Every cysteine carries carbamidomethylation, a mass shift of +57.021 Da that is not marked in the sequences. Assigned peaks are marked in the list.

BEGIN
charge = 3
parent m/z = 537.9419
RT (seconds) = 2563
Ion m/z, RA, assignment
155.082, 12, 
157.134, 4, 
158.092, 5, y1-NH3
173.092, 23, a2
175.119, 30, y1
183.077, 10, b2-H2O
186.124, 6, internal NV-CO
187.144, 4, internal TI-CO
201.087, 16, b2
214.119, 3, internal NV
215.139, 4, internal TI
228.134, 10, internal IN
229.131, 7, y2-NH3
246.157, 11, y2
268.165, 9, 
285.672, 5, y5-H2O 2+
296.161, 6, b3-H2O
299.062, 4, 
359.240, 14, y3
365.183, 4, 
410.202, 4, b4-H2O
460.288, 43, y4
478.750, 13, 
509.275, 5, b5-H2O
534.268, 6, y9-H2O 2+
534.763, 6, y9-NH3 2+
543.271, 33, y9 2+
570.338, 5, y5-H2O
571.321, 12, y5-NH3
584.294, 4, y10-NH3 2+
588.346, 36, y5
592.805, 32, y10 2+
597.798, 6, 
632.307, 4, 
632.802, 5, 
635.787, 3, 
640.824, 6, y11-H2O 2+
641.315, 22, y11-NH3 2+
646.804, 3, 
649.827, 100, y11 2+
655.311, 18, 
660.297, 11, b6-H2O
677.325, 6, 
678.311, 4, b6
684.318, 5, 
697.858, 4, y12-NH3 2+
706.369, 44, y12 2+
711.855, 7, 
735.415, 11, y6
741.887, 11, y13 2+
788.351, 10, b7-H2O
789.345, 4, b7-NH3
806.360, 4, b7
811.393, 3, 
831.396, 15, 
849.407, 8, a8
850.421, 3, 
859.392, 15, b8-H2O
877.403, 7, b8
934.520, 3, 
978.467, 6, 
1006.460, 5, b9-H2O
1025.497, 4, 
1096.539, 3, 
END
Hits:
- EAINVEQAFQTIAR and a sodium ion in place of a proton (+21.982 Da), position not fixed by the fragments (90%)
Source protein: Ras-related protein Rab-7a (RAB7A, P51149)
Protein positions: 158-171
Protein's organism: Homo sapiens

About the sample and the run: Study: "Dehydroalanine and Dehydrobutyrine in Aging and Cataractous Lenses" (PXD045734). Sample: Homo sapiens. The sample: material: lens fiber cells; extract: urea-insoluble fraction. The peptides come from proteins digested with trypsin. Acquired on Q Exactive with HCD.